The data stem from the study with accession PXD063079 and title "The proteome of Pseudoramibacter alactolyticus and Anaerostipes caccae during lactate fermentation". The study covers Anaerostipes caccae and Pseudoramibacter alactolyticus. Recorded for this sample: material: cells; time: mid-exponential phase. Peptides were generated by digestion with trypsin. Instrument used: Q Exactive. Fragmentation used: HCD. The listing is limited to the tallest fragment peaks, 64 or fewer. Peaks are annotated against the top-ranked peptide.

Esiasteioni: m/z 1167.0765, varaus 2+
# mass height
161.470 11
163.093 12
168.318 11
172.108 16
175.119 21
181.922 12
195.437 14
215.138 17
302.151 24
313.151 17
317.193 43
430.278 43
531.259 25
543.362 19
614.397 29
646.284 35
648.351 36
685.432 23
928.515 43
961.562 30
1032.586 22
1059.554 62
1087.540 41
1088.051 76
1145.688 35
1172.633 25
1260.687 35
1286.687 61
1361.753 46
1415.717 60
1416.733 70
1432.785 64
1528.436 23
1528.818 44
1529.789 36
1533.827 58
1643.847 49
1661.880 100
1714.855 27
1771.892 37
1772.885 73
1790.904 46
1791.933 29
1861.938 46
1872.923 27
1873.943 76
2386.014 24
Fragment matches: 175.119 y1 +R; 317.193 y3 +AA; 430.278 y4 +L; 543.362 y5 +L; 614.397 y6 +A; 685.432 y7 +A; 928.515 y9 +NE; 1059.554 y10 +M; 1172.633 y11 +L; 1286.687 y12 +N; 1415.717 y13 +E; 1528.818 y14 +L; 1643.847 y15 +D; 1714.855 y16 +A; 1771.892 y17 +G; 1872.923 y18 +T; 1087.540 y21^2 +PGF; 313.151 b4; 302.151 PGF internal; 1088.051 y21^2 13C; 1772.885 y17 13C
ID: GTPGFTGADLENLMNEAALLAAR isolated at M+1
Posterior probability: 30%